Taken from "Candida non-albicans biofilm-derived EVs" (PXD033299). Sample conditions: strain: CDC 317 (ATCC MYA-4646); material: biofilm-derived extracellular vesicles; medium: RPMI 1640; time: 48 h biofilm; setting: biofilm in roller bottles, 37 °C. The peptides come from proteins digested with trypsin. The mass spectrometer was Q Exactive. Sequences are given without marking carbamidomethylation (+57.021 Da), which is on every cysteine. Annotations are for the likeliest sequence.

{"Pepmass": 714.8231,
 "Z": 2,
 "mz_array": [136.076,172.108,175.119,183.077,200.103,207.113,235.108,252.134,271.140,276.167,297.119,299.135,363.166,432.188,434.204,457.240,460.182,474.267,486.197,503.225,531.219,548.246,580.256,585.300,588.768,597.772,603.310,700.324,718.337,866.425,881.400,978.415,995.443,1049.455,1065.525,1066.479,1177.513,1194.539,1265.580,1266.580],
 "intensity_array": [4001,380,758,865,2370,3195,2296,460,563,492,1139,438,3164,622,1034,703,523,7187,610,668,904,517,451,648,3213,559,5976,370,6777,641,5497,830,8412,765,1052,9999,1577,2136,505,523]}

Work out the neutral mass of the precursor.
1427.632 Da, found by subtracting 1.00728 from the m/z and multiplying the difference by 2.

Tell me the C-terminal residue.
R, that is, arginine.

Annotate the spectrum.
immonium Y at 136.076 | internal AQ-CO at 172.108 | y1 at 175.119 | internal AQ at 200.103 | a2 at 207.113 | b2 at 235.108 | internal AQA at 271.140 | y2 at 276.167 | b3 at 363.166 | b4 at 434.204 | y4-NH3 at 457.240 | y4 at 474.267 | b5-NH3 at 531.219 | b5 at 548.246 | y5-H2O at 585.300 | y10-H2O++ at 588.768 | y10++ at 597.772 | y5 at 603.310 | y6-H2O at 700.324 | y6 at 718.337 | y7 at 881.400 | y8-NH3 at 978.415 | y8 at 995.443 | y9-NH3 at 1049.455 | y9 at 1066.479 | y10-NH3 at 1177.513 | y10 at 1194.539 | y11 at 1265.580 | y11 iso1 at 1266.580

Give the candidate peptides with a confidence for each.
YAQANYDEPTTR
Chance of being right: 0.99
Alternative assignments: n/a

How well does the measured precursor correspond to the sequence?
Theoretical m/z 714.8231; mass error -0.1 ppm.

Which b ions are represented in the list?
b2, b3, b4 and b5.